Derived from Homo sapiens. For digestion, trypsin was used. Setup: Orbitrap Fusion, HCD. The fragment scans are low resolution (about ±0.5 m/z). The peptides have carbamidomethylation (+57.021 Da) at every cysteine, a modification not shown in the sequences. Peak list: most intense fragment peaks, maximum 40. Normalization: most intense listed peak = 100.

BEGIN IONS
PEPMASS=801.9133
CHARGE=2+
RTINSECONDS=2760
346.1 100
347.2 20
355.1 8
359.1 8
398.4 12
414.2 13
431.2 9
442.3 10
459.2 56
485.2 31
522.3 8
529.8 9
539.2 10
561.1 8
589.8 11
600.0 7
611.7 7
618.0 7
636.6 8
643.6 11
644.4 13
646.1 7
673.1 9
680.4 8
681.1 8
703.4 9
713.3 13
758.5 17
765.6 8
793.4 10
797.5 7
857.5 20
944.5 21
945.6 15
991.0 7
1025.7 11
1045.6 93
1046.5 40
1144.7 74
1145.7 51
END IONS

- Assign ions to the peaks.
  346.1  b3
431.2  a4
442.3  b4-NH3
459.2  b4
485.2  y5
643.6  y7
758.5  y8
857.5  y9
944.5  y10
945.6  y10 iso1
1045.6  y11
1046.5  y11 iso1
1144.7  y12
1145.7  y12 iso1

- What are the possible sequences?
  CNALVTSVDSAPAAVK
Assignment confidence: 99%

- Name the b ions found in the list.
  b3 and b4.

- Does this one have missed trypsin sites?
  Missed sites: 0.